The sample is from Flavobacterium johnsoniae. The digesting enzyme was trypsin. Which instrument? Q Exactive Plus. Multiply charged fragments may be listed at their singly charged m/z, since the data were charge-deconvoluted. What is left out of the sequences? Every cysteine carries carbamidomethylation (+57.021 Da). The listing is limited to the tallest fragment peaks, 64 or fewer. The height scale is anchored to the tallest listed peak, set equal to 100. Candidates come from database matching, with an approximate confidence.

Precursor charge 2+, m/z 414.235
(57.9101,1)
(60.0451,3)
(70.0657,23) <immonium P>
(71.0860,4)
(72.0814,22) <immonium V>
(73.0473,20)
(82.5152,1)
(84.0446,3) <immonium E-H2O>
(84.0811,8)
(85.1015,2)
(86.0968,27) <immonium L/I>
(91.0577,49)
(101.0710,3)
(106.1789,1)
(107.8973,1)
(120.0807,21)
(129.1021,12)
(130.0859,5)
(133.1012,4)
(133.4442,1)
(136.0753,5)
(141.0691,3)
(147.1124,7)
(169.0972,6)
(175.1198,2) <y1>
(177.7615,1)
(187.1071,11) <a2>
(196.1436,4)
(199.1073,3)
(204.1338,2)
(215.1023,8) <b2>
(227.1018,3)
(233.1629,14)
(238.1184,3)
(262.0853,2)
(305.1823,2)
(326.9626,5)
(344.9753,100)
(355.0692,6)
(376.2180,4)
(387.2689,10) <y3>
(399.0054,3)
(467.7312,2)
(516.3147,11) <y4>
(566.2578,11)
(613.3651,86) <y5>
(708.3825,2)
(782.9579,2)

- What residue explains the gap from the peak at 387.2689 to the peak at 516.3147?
  Peak-to-peak difference 129.0458; matches glutamate (E), residue mass 129.0426.

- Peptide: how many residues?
  7 amino acid residues.

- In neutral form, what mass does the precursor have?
  826.455 Da [(m/z − 1.00728) × 2].

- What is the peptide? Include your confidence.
  VDPEVLR
Estimated confidence: very likely, 85%
Close rivals: another sequence or form [long shot, 15%]

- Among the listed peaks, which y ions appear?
  y1, y3, y4 and y5.